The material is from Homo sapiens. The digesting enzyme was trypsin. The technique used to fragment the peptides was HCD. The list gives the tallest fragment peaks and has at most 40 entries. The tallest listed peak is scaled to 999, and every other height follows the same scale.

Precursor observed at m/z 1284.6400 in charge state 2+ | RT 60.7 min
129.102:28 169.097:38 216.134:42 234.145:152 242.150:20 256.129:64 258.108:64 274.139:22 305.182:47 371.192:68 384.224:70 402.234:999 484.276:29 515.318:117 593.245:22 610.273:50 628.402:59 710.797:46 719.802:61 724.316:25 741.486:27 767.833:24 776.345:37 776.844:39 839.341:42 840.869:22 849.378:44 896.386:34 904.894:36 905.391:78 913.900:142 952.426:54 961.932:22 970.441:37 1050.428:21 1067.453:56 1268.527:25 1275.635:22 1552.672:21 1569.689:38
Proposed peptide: NGPGFHNDIDSNSTIQEILIPASK with an M+1 precursor
Confidence in the match: fairly high, 90%
Mods: none
Formula: C111H175N31O39
Theoretical neutral mass: 2566.2663 Da
Protein: Far upstream element-binding protein 3 (FUBP3, Q96I24)
Position in protein: 150-173
Organism: Homo sapiens
Stretches of unproven order: N1-H6, S11-N12, S13-I15, S23-K24
Explained peaks: y2 = 234.145, y3 = 305.182, y4 = 402.234, y5 = 515.318, y6 = 628.402, y7 = 741.486, b6 = 610.273, b7 = 724.316, b8 = 839.341, b9 = 952.426, b10 = 1067.453, b12 = 1268.527, b15 = 1569.689, b16++ = 849.378, b17++ = 913.900, b18++ = 970.441, y1-H2O = 129.102, y2-H2O = 216.134, y4-H2O = 384.224, b6-NH3 = 593.245, b10-NH3 = 1050.428, b14-H2O++ = 719.802, b15-NH3 = 1552.672, b15-H2O++ = 776.345, b16-NH3++ = 840.869, b17-H2O++ = 904.894, b17-NH3++ = 905.391, b18-NH3++ = 961.932, prec-NH3++ = 1275.635, int. PA = 169.097, int. IQ = 242.150, int. PAS = 256.129, int. QE = 258.108, int. IQE = 371.192, int. IQEI = 484.276, b15-H2O++ isotope = 776.844